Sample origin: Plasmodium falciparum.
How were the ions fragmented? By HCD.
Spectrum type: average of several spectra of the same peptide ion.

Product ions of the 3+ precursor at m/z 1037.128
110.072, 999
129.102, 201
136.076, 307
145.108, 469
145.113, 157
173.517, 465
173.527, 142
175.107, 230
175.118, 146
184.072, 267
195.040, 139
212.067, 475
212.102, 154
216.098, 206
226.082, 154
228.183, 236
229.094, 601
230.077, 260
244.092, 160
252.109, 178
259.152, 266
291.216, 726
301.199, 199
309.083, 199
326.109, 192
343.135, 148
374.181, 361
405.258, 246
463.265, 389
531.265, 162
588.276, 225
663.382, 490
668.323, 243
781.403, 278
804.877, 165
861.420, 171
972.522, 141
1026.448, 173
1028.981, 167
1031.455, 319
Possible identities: {"(itraq4)-NDVDQDK(itraq4)YNNNMDNNMDIHQNNR": "very likely"}
Share of listed intensity explained: 36%; Cleavages seen: 8 of 22
Peak identities:
110.072, 999 = Imm-H
129.102, 201 = unknown
136.076, 307 = Imm-Y
145.108, 469 = intact tag
145.113, 157 = unknown
173.517, 465 = unknown
173.527, 142 = unknown
175.107, 230 = unknown
175.118, 146 = y1
184.072, 267 = unknown
195.040, 139 = unknown
212.067, 475 = unknown
212.102, 154 = unknown
216.098, 206 = unknown
226.082, 154 = unknown
228.183, 236 = unknown
229.094, 601 = unknown
230.077, 260 = unknown
244.092, 160 = unknown
252.109, 178 = unknown
259.152, 266 = b1
291.216, 726 = unknown
301.199, 199 = unknown
309.083, 199 = unknown
326.109, 192 = unknown
343.135, 148 = internal NNN
374.181, 361 = b2
405.258, 246 = unknown
463.265, 389 = unknown
531.265, 162 = y4
588.276, 225 = b4
663.382, 490 = unknown
668.323, 243 = y5
781.403, 278 = y6
804.877, 165 = b11++
861.420, 171 = unknown
972.522, 141 = unknown
1026.448, 173 = unknown
1028.981, 167 = unknown
1031.455, 319 = p-NH3+++